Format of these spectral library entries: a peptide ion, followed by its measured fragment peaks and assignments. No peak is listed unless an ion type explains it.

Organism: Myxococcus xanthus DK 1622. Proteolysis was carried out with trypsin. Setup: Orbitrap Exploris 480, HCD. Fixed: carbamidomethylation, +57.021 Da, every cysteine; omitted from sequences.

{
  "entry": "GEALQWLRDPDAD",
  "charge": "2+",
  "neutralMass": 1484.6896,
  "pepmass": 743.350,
  "m_z": [258.109, 284.126, 313.191, 328.117, 371.194, 399.158, 417.163, 471.261, 499.255, 532.190, 549.248, 641.323, 676.844, 685.335, 688.290, 783.374, 798.414, 801.373, 954.521, 987.454, 1069.543, 1097.522, 1098.487, 1115.513, 1228.582, 1281.628],
  "int": [909, 54, 72, 77, 216, 71, 182, 48, 106, 103, 113, 62, 60, 119, 526, 130, 94, 540, 198, 999, 297, 87, 207, 578, 110, 135],
  "assignment": ["b3", "int. PDA", "int. ALQ", "int. DPD", "b4", "y4-H2O", "y4", "a5", "b5", "y5", "y9-H2O 2+", "b11 2+", "b12 2+", "b6", "y6", "y7-H2O", "b7", "y7", "b8", "y8", "b9", "y9-H2O", "y9-NH3", "y9", "y10", "b11"]
}
Confidence: confident, 99%

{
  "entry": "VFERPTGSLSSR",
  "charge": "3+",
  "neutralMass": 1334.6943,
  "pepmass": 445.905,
  "m_z": [262.152, 286.151, 349.183, 402.715, 433.219, 462.268, 472.255, 480.765, 536.284, 536.778, 545.287, 549.298, 606.326, 609.813, 610.312, 618.821, 787.407, 804.421, 874.440],
  "int": [16, 21, 63, 23, 26, 25, 18, 78, 51, 32, 611, 14, 22, 34, 39, 999, 11, 107, 17],
  "assignment": ["y2", "int. ER", "y3", "y8 2+", "int. FER", "y4", "y9-NH3 2+", "y9 2+", "y10-H2O 2+", "y10-NH3 2+", "y10 2+", "y5", "y6", "y11-H2O 2+", "y11-NH3 2+", "y11 2+", "b7", "y8", "b8"]
}
Confidence: confident, 99%